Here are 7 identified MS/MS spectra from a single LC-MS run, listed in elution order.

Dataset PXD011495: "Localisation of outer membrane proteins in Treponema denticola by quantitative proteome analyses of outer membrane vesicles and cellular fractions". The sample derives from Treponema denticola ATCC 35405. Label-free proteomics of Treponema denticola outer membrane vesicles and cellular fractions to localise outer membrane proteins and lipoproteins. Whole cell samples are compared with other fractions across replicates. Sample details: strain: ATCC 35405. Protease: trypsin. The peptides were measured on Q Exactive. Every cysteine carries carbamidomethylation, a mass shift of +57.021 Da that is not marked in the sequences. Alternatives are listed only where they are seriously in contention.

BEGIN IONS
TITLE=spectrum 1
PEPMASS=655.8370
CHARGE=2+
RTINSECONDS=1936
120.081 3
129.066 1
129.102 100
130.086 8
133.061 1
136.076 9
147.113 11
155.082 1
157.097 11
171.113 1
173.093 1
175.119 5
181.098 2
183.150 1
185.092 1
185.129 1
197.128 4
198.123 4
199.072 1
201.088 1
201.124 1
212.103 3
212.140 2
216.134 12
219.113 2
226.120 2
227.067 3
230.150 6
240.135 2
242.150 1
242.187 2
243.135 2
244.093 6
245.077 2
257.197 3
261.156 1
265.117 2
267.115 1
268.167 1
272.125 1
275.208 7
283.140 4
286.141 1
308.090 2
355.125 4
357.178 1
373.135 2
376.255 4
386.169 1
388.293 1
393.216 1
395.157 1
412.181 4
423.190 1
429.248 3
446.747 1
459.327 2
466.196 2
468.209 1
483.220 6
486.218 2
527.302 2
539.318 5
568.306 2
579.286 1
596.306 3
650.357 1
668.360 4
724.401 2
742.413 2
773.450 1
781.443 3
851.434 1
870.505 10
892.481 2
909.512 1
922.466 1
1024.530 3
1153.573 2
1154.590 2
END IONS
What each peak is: y(1) +K (147.113) | y(2) +K (275.208) | y(3) +T (376.255) | y(4) +Y (539.318) | y(5) +E (668.360) | y(6) +I (781.443) | y(8) +DQ (1024.530) | y(9) +E (1153.573) | b(2) +GV (157.097) | b(3) +E (286.141) | y(1)-NH3 (130.086) | y(2)-H2O (257.197) | y(5)-H2O (650.357) | y(7)-NH3 (892.481) | a(2) (129.102) | int. TK-H2O (212.140) | int. ED-H2O (227.067) | int. TK (230.150) | int. QI (242.150) | int. IE (243.135) | int. DQ (244.093) | int. ED (245.077) | int. YT (265.117) | int. EDQ-H2O (355.125) | int. DQI (357.178) | int. EDQ (373.135) | int. YTK (393.216) | int. EDQI (486.218) | imm. Y (136.076)
Candidates, best first:
* GVEDQIEYTKK at M+1 (very strong, 99%)
Modified residues: none; Chemical formula: C57H92N14O21; From protein: Trans-2-enoyl-CoA reductase [NADH] (fabV, Q73Q47)

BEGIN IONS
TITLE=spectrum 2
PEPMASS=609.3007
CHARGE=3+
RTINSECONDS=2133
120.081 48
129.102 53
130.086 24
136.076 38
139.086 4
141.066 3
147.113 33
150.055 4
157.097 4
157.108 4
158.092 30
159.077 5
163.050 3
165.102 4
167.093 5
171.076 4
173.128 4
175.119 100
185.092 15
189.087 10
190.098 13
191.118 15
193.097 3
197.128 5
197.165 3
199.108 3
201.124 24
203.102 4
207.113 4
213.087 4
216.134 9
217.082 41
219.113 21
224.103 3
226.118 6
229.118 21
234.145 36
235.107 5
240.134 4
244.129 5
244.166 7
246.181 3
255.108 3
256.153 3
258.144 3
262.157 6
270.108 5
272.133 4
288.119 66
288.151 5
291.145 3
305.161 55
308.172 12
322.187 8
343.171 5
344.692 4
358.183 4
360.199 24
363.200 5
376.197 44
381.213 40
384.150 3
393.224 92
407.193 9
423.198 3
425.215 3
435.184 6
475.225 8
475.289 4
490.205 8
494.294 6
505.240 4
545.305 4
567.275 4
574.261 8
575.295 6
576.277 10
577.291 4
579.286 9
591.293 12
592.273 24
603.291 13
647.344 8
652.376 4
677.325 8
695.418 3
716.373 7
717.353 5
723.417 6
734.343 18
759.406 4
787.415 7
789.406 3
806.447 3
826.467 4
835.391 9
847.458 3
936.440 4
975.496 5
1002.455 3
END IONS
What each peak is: y(1) +R (175.119) | y(3) +AN (360.199) | y(4) +D (475.225) | y(5) +T (576.277) | y(6) +T (677.325) | y(7) +G (734.343) | y(8) +T (835.391) | y(9) +T (936.440) | b(3) +GRE (343.171) | b(4) +M[Oxidation] (490.205) | b(5) +I (603.291) | b(6) +L (716.373) | b(7) +A (787.415) | y(1)-H2O (157.108) | y(1)-NH3 (158.092) | y(2)-NH3 (272.133) | b(6)-CH4SO (652.376) | b(7)-CH4SO (723.417) | a(5) (575.295)
Candidates, best first:
* GREM[Oxidation]ILATTTGTTDANR at M+2 (strong, 90%)
Modified residues: oxidation on M4; Chemical formula: C72H126N24O29S; From protein: Glycine reductase complex protein GrdD (grdD, Q73R52)

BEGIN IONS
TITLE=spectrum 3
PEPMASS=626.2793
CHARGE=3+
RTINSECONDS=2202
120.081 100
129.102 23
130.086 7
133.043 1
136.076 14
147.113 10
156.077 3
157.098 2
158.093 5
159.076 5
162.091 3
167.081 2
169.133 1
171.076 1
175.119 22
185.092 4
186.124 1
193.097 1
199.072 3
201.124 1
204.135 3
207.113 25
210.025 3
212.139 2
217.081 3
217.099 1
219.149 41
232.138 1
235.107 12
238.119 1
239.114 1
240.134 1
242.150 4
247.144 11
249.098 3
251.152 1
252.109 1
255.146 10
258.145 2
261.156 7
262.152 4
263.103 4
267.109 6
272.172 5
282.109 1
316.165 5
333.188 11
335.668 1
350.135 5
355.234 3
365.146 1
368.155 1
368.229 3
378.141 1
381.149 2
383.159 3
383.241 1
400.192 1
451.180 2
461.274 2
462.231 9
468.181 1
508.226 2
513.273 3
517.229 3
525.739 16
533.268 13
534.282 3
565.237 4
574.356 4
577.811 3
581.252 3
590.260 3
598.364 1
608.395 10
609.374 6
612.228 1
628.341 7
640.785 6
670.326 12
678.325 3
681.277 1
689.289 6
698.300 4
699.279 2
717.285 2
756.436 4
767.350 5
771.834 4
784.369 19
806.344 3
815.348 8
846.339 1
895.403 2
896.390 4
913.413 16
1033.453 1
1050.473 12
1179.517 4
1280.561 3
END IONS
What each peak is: y(1) +R (175.119) | y(2) +S (262.152) | y(3) +A (333.188) | y(4) +E (462.231) | y(5) +A (533.268) | y(6) +H (670.326) | y(6) 2+ (335.668) | y(7) +N (784.369) | y(8) +E (913.413) | y(9) +H (1050.473) | y(9) 2+ (525.739) | y(10) +E (1179.517) | y(10) 2+ (590.260) | y(11) +T (1280.561) | y(11) 2+ (640.785) | y(12) 2+ +D (698.300) | y(13) 2+ +F (771.834) | y(14) 2+ +S (815.348) | b(2) +VF (247.144) | y(1)-NH3 (158.093) | y(7)-NH3 (767.350) | y(8)-H2O (895.403) | y(8)-NH3 (896.390) | y(9)-NH3 (1033.453) | y(9)-NH3 2+ (517.229) | y(10)-H2O 2+ (581.252) | y(12)-H2O 2+ (689.289) | y(14)-H2O 2+ (806.344) | b(3)-H2O (316.165) | a(2) (219.149) | int. AS (159.076) | int. DT-H2O (199.072) | int. FS-CO (207.113) | int. DT (217.081) | int. FS-H2O (217.099) | int. FS (235.107) | int. EH-CO (239.114) | int. EH-H2O (249.098) | int. NH (252.109) | int. FD (263.103) | int. EH (267.109) | int. SFD (350.135) | int. TEH (368.155) | int. SFDT (451.180) | imm. F (120.081)
Candidates, best first:
* VFSFDTEHENHAEASR at M+1 (very strong, 99%)
Modified residues: none; Chemical formula: C80H114N24O29; From protein: Phosphoribosyl transferase domain protein (TDE_1612, Q73M97)

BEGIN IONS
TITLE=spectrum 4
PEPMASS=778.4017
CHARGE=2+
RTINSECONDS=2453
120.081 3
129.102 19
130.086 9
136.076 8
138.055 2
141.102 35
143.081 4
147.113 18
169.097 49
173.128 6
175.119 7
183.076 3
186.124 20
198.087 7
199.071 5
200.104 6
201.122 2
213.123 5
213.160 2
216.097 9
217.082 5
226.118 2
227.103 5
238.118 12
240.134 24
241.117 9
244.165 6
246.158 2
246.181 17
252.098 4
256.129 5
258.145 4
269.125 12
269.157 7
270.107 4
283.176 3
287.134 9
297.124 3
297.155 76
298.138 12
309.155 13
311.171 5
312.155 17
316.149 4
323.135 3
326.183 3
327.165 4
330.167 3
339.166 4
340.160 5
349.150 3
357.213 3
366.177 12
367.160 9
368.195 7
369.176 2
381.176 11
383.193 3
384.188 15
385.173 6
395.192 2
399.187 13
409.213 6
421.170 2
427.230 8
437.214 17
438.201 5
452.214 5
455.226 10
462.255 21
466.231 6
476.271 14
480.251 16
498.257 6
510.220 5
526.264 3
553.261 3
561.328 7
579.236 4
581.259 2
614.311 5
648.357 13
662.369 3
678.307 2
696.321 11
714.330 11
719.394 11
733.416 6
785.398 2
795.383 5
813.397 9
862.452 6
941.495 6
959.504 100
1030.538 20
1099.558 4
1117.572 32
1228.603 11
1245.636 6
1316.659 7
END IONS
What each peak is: y(1) +K (147.113) | y(2) +V (246.181) | y(4) +SE (462.255) | y(5) +V (561.328) | y(6) +S (648.357) | y(7) +A (719.394) | y(8) +E[Methyl] (862.452) | y(9) +P (959.504) | y(9) 2+ (480.251) | y(10) +A (1030.538) | y(11) +S (1117.572) | y(12) +Q (1245.636) | y(13) +A (1316.659) | b(2) +AA (143.081) | b(3) +P (240.134) | b(4) +A (311.171) | b(6) +QS (526.264) | y(1)-H2O (129.102) | y(1)-NH3 (130.086) | y(3)-H2O (357.213) | y(9)-H2O (941.495) | y(11)-H2O (1099.558) | y(12)-NH3 (1228.603) | y(12)-H2O 2+ (614.311) | a(4) (283.176) | int. SAP-H2O (238.118) | int. SAP (256.129) | int. ASV (258.145) | int. AQS-H2O (269.125) | int. AQS (287.134) | int. PAQ (297.155) | int. VSE-H2O (298.138) | int. APE[Methyl] (312.155) | int. VSE (316.149) | int. APAQ (368.195) | int. APE[Methyl]A (383.193) | int. PAQS (384.188) | int. SAPE[Methyl] (399.187) | int. PAQSA (455.226) | int. PE[Methyl]ASV (498.257)
Candidates, best first:
* AAPAQSAPE[Methyl]ASVSEVK (strong, 90%)
Modified residues: methylation on E9; Chemical formula: C66H110N18O25; From protein: Chemotaxis protein CheA (cheA, F7IW68)

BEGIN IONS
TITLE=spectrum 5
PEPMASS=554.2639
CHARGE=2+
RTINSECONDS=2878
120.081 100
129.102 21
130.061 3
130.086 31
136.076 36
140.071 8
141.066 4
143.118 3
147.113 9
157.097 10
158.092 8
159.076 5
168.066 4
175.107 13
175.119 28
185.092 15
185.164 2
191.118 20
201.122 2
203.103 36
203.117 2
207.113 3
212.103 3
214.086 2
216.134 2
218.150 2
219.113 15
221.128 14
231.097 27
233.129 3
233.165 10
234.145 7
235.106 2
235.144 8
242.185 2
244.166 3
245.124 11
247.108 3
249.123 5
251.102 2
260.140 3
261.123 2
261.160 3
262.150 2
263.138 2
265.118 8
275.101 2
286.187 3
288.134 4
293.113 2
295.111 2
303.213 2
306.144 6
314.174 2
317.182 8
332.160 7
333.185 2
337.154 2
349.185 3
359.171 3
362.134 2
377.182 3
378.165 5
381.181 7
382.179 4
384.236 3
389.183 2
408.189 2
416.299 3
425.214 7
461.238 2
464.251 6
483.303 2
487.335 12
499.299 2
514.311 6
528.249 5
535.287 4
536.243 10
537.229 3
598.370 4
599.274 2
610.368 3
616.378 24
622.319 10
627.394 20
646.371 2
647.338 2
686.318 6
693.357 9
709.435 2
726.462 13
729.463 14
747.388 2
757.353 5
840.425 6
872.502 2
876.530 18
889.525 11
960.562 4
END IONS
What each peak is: y(1) +K (147.113) | y(2) +S (234.145) | y(3) +M[Oxidation] (381.181) | y(4) +F (528.249) | y(6) +SA (686.318) | y(7) +A (757.353) | b(2) +TT (203.103) | y(1)-H2O (129.102) | y(1)-NH3 (130.086) | y(2)-H2O (216.134) | y(3)-CH4SO (317.182) | y(4)-CH4SO (464.251) | y(5)-CH4SO (535.287) | y(6)-CH4SO (622.319) | y(7)-CH4SO (693.357) | y(8)-CH4SO (840.425) | b(2)-H2O (185.092) | b(3)-H2O (332.160) | a(2) (175.107) | int. FAS-H2O (288.134) | int. FAS (306.144) | int. FASA (377.182) | imm. F (120.081)
Candidates, best first:
* TTFASAFM[Oxidation]SK at M+1 (very strong, 99%)
Modified residues: oxidation on M8; Chemical formula: C49H75N11O16S; From protein: Iron compound ABC transporter, periplasmic iron compound-binding protein, putative (TDE_0748, Q73PP9)

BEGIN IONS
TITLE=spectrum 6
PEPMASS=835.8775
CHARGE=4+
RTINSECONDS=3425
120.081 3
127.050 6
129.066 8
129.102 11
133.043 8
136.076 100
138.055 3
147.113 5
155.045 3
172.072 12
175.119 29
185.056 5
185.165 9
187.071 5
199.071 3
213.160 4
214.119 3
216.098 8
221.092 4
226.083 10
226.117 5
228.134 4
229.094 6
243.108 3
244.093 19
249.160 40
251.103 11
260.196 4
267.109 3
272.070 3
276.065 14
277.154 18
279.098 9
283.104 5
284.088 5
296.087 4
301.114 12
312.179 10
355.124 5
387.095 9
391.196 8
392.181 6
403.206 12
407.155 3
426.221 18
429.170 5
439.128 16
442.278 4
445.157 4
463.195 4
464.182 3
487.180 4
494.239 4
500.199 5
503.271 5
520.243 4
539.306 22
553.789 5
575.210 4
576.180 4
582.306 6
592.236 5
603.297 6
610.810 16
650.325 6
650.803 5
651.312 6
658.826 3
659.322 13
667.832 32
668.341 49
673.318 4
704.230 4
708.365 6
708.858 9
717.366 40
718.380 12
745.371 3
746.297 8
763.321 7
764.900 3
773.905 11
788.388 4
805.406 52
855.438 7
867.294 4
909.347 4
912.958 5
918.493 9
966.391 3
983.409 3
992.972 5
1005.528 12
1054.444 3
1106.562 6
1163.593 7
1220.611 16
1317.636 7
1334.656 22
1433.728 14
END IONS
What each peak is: y(1) +R (175.119) | y(2) +H (312.179) | y(3) +N (426.221) | y(4) +I (539.306) | y(5) +E (668.341) | y(6) +H (805.406) | y(6) 2+ (403.206) | y(7) +I (918.493) | y(8) +S (1005.528) | y(8) 2+ (503.271) | y(9) +T (1106.562) | y(9) 2+ (553.789) | y(10) +G (1163.593) | y(10) 2+ (582.306) | y(11) +G (1220.611) | y(11) 2+ (610.810) | y(12) +N (1334.656) | y(12) 2+ (667.832) | y(13) +V (1433.728) | y(13) 2+ (717.366) | y(14) 2+ +I (773.905) | y(15) 2+ +Y (855.438) | y(16) 2+ +D (912.958) | y(17) 2+ +C (992.972) | b(2) +YL (277.154) | b(3) +N (391.196) | b(4) +E (520.243) | b(7) +GGE (763.321) | b(9) +YG (983.409) | b(10) +A (1054.444) | y(5)-NH3 (651.312) | y(6)-NH3 (788.388) | y(12)-NH3 (1317.636) | y(12)-H2O 2+ (658.826) | y(12)-NH3 2+ (659.322) | y(13)-H2O 2+ (708.365) | y(13)-NH3 2+ (708.858) | y(14)-H2O 2+ (764.900) | b(7)-NH3 (746.297) | b(9)-NH3 (966.391) | a(2) (249.160) | int. GA (129.066) | int. GN (172.072) | int. IV-CO (185.165) | int. EG (187.071) | int. IV (213.160) | int. VN (214.119) | int. GGT (216.098) | int. YG (221.092) | int. NE-H2O (226.083) | int. LN (228.134) | int. NGG (229.094) | int. AGN (243.108) | int. NE (244.093) | int. DY-CO (251.103) | int. HE (267.109) | int. CD (276.065) | int. DY (279.098) | int. NEG-H2O (283.104) | int. NEG (301.114) | int. DYI (392.181) | int. GGEY (407.155) | int. CDY (439.128) | int. HEIN (494.239) | imm. C(cam) (133.043) | imm. Y (136.076)
Candidates, best first:
* YLNEGGEYGAGNECDYIVNGGTSIHEINHR at M+2 (very strong, 98%)
Modified residues: only the fixed ones; Chemical formula: C141H208N42O51S; From protein: Transporter, putative (TDE_0460, Q73QI3)

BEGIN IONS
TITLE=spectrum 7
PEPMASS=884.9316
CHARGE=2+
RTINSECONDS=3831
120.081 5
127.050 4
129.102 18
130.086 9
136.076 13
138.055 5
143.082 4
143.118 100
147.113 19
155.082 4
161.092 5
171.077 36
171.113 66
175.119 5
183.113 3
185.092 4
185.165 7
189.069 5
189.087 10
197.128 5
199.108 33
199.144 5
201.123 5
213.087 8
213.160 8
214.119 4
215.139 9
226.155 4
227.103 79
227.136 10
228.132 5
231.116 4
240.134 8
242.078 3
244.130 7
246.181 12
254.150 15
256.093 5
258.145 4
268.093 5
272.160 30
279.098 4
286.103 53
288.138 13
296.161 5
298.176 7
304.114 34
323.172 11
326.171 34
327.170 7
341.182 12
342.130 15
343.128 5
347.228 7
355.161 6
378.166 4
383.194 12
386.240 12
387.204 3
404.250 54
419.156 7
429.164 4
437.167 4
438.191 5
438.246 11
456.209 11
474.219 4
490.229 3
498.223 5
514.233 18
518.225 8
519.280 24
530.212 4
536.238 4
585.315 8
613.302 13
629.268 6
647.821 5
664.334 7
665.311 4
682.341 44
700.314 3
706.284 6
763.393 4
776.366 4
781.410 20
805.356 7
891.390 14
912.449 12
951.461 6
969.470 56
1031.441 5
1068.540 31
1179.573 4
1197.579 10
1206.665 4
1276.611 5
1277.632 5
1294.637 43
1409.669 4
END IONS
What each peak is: y(1) +K (147.113) | y(2) +V (246.181) | y(3) +T (347.228) | y(4) +G (404.250) | y(5) +D (519.280) | y(6) +Y (682.341) | y(7) +V (781.410) | y(8) +M (912.449) | y(9) +G (969.470) | y(10) +V (1068.540) | y(11) +E (1197.579) | y(12) +P (1294.637) | y(12) 2+ (647.821) | y(13) +D (1409.669) | b(2) +GI (171.113) | b(3) +T (272.160) | b(5) +SD (474.219) | b(7) +PE (700.314) | y(1)-H2O (129.102) | y(1)-NH3 (130.086) | y(4)-H2O (386.240) | y(6)-H2O (664.334) | y(6)-NH3 (665.311) | y(7)-H2O (763.393) | y(9)-H2O (951.461) | y(11)-H2O (1179.573) | b(3)-H2O (254.150) | b(4)-H2O (341.182) | b(5)-H2O (456.209) | a(2) (143.118) | int. TS-CO (161.092) | int. TS-H2O (171.077) | int. TV-H2O (183.113) | int. DP-CO (185.092) | int. GM (189.069) | int. TS (189.087) | int. IT-H2O (197.128) | int. PE-CO (199.108) | int. TV (201.123) | int. DP (213.087) | int. IT (215.139) | int. PE (227.103) | int. MV (231.116) | int. GTV-H2O (240.134) | int. GTV (258.145) | int. YD (279.098) | int. TSD-H2O (286.103) | int. VGM (288.138) | int. TSD (304.114) | int. PEV (326.171) | int. DPE (342.130) | int. VYD (378.166) | int. PEVG (383.194) | int. VGMV (387.204) | int. SDPE (429.164) | int. YDGT (437.167) | int. PEVGM (514.233) | int. PEVGMV (613.302) | imm. Y (136.076)
Candidates, best first:
* GITSDPEVGMVYDGTVK at M+1 (very strong, 99%)
Modified residues: none; Chemical formula: C76H122N18O28S; From protein: Polyribonucleotide nucleotidyltransferase (pnp, Q73NW1)